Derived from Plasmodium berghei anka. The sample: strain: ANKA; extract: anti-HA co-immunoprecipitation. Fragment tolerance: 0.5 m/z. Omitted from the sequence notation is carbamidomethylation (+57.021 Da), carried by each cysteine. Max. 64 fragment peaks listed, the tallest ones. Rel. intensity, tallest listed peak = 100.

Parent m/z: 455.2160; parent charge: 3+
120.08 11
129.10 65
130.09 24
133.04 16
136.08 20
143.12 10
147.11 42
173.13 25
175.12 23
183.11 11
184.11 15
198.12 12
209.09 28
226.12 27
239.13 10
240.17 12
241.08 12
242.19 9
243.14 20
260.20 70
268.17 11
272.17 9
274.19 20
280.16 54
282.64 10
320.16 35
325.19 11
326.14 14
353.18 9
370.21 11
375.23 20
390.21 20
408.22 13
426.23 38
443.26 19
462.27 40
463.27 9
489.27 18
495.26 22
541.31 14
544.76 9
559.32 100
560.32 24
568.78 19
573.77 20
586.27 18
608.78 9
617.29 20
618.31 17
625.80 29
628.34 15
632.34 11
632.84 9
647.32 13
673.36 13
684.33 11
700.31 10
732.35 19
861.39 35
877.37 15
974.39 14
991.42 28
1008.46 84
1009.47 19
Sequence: KNINN[Deamidated]FEY[Phospho]LK - uncertain, 60%; or KNIN[Deamidated]NFEY[Phospho]LK - outside chance, 35%
Observed mass: 1362.626 Da
Interpreted peaks (top candidate): y1 (147.11), y2 (260.20), y4 (632.34), y5^2 (390.21), y7 (1008.46), b2 (243.14), b6 (732.35), b7 (861.39), y1-H2O (129.10), b2-NH3 (226.12), imm. F (120.08), y7 iso1 (1009.47)